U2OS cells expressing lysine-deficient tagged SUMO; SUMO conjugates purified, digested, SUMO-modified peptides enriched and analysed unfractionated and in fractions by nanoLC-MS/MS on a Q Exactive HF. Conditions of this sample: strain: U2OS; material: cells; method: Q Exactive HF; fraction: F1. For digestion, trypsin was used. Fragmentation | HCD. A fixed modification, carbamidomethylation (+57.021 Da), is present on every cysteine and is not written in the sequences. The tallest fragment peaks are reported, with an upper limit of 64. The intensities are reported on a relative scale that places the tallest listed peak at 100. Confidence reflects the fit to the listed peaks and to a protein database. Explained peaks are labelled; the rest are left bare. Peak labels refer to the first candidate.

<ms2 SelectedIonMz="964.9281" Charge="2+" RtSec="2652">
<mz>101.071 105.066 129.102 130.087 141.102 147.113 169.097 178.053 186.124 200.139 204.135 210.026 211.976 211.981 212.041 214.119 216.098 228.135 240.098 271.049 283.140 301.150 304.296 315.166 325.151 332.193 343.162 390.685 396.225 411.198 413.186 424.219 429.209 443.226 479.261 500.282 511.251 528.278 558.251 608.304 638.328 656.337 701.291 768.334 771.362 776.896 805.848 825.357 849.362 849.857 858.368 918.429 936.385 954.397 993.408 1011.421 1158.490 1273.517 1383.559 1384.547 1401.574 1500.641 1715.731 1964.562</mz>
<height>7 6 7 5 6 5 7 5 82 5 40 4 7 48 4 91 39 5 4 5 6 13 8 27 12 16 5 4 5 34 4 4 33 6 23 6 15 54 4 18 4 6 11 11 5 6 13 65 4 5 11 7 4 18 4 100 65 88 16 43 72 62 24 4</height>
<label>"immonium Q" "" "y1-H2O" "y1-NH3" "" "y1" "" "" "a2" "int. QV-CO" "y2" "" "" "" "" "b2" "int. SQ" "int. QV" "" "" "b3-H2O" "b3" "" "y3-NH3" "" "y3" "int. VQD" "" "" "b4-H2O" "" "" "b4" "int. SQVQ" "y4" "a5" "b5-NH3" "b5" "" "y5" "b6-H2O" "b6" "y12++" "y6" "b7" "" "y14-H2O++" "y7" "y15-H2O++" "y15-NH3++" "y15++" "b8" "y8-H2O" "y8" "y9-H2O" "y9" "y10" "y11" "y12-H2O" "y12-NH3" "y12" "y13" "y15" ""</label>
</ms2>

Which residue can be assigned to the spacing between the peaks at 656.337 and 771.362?
Measured gap 115.025 versus residue mass 115.027: a match to aspartate (D).

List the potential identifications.
NVSQVQDFGEGCEFQGK - firm, 99%

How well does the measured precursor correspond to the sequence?
Calculation gives m/z 964.9258, hence an error of +2.4 ppm.

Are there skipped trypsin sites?
There are none.

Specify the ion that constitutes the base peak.
Peak at m/z 1011.421, assigned y9: the last 9 residues (GEGCEFQGK), charge 1+.